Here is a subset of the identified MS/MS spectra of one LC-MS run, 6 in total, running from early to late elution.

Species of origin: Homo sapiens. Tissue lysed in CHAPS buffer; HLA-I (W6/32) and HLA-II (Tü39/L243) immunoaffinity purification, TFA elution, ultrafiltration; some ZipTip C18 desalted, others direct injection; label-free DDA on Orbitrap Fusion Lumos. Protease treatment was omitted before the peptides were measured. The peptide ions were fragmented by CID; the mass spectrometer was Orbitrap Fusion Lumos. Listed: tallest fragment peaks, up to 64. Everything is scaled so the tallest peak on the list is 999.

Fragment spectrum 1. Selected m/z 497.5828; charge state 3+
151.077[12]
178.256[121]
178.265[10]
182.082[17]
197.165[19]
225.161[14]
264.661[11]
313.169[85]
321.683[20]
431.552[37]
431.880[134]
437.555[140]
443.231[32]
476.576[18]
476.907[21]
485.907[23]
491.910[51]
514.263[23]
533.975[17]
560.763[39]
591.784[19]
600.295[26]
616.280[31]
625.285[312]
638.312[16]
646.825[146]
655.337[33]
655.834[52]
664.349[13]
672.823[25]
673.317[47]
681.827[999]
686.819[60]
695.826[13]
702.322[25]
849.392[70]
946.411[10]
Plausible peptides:
  KLERDFSRYNY (high, 99%)
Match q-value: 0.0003 | Organism: Homo sapiens | Precursor neutral mass: 1489.727 Da
What each peak is:
182.082 y1
225.161 b2-NH3
313.169 b5-NH3++
321.683 b5++
491.910 precursor-NH3+++
514.263 int(LERD)
560.763 y8++
616.280 y9-H2O++
625.285 y9++
646.825 b10-NH3++
655.337 b10++
655.834 b10++ iso1
672.823 y10-H2O++
673.317 y10-NH3++
681.827 y10++
702.322 y5
849.392 y6
946.411 y7-H2O

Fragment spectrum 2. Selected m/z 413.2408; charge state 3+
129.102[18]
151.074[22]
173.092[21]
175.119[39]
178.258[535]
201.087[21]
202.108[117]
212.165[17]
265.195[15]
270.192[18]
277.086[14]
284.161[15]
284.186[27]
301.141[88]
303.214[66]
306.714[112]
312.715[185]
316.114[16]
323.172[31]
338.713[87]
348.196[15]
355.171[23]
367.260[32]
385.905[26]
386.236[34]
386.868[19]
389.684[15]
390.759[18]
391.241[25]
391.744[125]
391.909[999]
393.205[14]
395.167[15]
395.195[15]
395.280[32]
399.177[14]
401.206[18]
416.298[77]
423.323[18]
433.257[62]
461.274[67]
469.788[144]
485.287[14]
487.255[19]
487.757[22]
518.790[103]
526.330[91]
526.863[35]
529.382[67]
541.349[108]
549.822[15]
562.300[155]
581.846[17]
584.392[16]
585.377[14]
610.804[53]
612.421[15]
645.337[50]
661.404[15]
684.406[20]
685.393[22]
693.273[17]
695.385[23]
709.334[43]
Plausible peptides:
  RLYEM[Oxidation]ILKR (high, 99%)
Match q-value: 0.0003 | Organism: Homo sapiens | Precursor neutral mass: 1236.701 Da
What each peak is:
175.119 y1
265.195 y4++
270.192 b2
303.214 y2
306.714 y5-CH4SO++
338.713 y5++
355.171 b5++
391.909 precursor-CH4SO+++
416.298 y3
433.257 b3
529.382 y4
562.300 b4
612.421 y5-CH4SO
645.337 b5-CH4SO
709.334 b5

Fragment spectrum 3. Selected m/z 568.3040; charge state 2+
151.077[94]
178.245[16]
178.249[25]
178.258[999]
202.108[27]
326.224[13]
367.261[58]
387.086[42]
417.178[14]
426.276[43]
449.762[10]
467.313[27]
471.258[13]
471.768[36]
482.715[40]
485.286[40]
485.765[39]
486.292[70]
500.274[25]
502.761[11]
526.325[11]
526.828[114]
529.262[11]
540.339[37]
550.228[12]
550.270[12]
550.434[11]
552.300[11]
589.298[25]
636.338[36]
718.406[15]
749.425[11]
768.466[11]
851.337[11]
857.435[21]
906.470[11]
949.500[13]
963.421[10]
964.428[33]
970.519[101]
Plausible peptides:
  VSAEIKNDLF (fairly high, 90%)
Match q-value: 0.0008 | Organism: Homo sapiens | Precursor neutral mass: 1134.593 Da
What each peak is:
485.765 b9++
500.274 b5
636.338 y5
749.425 y6
857.435 b8
949.500 y8
970.519 b9

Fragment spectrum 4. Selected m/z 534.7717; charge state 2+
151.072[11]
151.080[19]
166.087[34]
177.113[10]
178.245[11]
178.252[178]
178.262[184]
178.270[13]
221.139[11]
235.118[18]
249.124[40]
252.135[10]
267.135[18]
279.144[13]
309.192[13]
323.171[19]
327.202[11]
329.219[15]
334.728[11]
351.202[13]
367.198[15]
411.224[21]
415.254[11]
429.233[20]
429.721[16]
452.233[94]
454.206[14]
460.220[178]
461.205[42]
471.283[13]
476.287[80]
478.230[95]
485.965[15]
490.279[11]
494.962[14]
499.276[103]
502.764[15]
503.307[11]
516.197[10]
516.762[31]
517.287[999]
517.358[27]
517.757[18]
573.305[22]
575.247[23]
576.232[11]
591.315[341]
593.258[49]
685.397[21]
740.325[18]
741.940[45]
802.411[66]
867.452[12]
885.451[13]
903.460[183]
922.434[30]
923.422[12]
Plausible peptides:
  KSIFDPNTF (high, 99%)
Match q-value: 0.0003 | Organism: Homo sapiens | Precursor neutral mass: 1067.529 Da
What each peak is:
166.087 y1
249.124 y2-H2O
267.135 y2
329.219 b3
452.233 b8++
460.220 y4-H2O
461.205 y4-NH3
476.287 b4
478.230 y4
573.305 b5-H2O
575.247 y5-H2O
576.232 y5-NH3
591.315 b5
593.258 y5
740.325 y6
802.411 b7
885.451 b8-H2O
903.460 b8
922.434 y8-H2O
923.422 y8-NH3

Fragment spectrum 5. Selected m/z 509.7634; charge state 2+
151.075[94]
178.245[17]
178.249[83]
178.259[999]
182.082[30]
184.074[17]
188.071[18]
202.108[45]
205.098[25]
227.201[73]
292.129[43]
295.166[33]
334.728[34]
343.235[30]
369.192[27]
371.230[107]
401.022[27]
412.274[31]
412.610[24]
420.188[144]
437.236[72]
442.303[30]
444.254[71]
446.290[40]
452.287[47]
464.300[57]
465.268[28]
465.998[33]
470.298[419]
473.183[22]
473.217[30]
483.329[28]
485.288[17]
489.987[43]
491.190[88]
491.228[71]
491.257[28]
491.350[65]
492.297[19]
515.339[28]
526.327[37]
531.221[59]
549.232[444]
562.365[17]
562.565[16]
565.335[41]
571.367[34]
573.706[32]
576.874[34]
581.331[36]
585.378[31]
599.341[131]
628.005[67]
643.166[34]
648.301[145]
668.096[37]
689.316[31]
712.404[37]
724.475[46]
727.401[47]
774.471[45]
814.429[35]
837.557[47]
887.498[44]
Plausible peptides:
  VSAIVEQSW (high, 99%)
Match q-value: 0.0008 | Precursor neutral mass: 1017.512 Da
What each peak is:
205.098 y1
292.129 y2
343.235 a4
371.230 b4
420.188 y3
442.303 a5
452.287 b5-H2O
470.298 b5
531.221 y4-H2O
549.232 y4
581.331 b6-H2O
599.341 b6
648.301 y5
727.401 b7
814.429 b8

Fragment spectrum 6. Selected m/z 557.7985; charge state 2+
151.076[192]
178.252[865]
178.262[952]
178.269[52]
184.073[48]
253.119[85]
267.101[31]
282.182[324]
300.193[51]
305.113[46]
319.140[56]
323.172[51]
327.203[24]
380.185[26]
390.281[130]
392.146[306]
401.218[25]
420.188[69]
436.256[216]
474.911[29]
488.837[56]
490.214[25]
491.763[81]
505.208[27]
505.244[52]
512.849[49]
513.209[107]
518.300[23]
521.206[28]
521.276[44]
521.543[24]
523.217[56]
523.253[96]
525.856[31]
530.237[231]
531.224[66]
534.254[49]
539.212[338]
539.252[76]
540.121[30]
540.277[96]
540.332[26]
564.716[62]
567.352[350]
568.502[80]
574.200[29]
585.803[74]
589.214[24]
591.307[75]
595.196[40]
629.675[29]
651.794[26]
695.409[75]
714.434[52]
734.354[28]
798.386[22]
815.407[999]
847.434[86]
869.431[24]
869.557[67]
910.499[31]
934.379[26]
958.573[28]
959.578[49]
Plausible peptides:
  ISVPGLQTNW (high, 99%)
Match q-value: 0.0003 | Organism: Homo sapiens | Precursor neutral mass: 1113.582 Da
What each peak is:
282.182 b3-H2O
300.193 b3
319.140 y2
420.188 y3
436.256 b5-H2O
530.237 y4-H2O
531.224 y4-NH3
567.352 b6
695.409 b7
798.386 y7-NH3
815.407 y7
910.499 b9